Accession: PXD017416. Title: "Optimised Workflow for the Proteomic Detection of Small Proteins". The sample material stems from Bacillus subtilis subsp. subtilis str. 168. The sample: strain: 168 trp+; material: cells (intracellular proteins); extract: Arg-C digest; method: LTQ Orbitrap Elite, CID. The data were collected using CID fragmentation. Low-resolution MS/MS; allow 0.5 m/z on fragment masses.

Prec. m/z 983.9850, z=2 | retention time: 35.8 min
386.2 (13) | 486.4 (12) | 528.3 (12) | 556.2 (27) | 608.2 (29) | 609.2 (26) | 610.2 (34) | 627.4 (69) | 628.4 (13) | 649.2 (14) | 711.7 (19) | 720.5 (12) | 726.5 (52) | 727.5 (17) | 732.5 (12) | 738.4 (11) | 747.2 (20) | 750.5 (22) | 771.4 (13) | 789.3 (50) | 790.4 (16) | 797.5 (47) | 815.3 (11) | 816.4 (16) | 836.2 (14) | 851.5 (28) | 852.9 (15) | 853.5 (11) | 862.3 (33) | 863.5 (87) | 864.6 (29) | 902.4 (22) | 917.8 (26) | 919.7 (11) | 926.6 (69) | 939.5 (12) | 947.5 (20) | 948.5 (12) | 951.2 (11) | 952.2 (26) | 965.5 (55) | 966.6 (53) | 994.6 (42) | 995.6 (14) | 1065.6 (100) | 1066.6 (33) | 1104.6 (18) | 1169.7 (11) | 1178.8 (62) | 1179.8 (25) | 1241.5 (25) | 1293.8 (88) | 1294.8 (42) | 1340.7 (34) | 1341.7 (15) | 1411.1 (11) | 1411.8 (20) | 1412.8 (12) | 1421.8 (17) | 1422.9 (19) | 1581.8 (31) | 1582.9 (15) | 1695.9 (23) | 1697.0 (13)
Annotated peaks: 386.2 [y3 +NPR]; 556.2 [y5 +AV]; 627.4 [y6 +A]; 726.5 [y7 +V]; 863.5 [y8 +H]; 994.6 [y9 +M]; 1065.6 [y10 +A]; 1178.8 [y11 +I]; 1293.8 [y12 +D]; 1421.8 [y13 +K]; 711.7 [y13^2]; 747.2 [y14^2 +A]; 797.5 [y15^2 +T]; 862.3 [y16^2 +E]; 926.6 [y17^2 +E]; 789.3 [b7]; 902.4 [b8 +I]; 1104.6 [b10 +AM]; 1241.5 [b11 +H]; 1340.7 [b12 +V]; 1411.8 [b13 +A]; 1581.8 [b15 +AV]; 1695.9 [b16 +N]; 528.3 [b5-H2O]; 771.4 [b7-H2O]; 628.4 [y6+i]; 727.5 [y7+i]; 790.4 [b7+i]; 864.6 [y8+i]; 995.6 [y9+i]; 1066.6 [y10+i]; 1179.8 [y11+i]; 1294.8 [y12+i]; 1341.7 [b12+i]; 1412.8 [b13+i]; 1422.9 [y13+i]; 1582.9 [b15+i]; 1697.0 [b16+i]
Putative peptide: DEETAKDIAMHVAAVNPR
Est. probability: 0.99
Mods: none; Chemical formula: C82H135N25O29S; Backbone bonds with an ion: 15 of 17; Taxon: Bacillus subtilis; Order not shown by the fragments: A14-V15, P17-R18